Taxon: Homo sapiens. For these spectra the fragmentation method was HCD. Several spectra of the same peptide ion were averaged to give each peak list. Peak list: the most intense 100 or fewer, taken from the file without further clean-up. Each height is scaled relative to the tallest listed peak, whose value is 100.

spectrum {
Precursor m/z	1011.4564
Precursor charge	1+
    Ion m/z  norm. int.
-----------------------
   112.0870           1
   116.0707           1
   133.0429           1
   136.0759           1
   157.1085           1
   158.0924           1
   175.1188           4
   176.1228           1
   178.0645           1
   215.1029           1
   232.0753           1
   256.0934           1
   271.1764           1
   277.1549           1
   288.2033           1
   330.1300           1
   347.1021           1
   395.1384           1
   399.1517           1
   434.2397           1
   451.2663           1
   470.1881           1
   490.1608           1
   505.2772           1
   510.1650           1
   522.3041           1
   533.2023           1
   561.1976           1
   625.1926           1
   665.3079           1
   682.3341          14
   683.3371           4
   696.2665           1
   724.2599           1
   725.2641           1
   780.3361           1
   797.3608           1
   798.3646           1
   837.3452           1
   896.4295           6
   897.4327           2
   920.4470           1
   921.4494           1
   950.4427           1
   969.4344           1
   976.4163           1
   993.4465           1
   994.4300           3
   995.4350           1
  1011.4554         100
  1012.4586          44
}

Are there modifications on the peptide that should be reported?
The answer is yes: carbamidomethylation on C4.

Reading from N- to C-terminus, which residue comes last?
Arginine [R].

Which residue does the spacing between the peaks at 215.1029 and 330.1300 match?
A difference of 115.0271 is observed; it matches aspartate (D), residue mass 115.0269.

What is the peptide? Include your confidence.
1) DVDC(+57.02)AYLR (confidence 99%)

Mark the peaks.
  112.09 immonium R-17
  133.04 immonium C(cam)
  136.08 immonium Y
  157.11 y1-18
  175.12 y1
  176.12 y1 M+1
  215.10 b2
  232.08 C(+57.02)A internal
  277.15 YL internal
  288.20 y2
  330.13 b3
  347.10 DC(+57.02)A internal
  395.14 C(+57.02)AY internal
  451.27 y3
  490.16 b4
  505.28 y4-17
  510.17 DC(+57.02)AY internal
  522.30 y4
  533.20 a5
  561.20 b5
  665.31 y5-17
  682.33 y5
  683.34 y5 M+1
  696.27 a6
  724.26 b6
  725.26 b6 M+1
  780.34 y6-17
  797.36 y6
  798.36 y6 M+1
  837.35 b7
  896.43 y7
  897.43 y7 M+1
  993.45 p-18
  994.43 p-17
  995.44 p-17 M+1
  1011.46 p
  1012.46 p M+1

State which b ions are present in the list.
b2, b3, b4, b5, b6 and b7.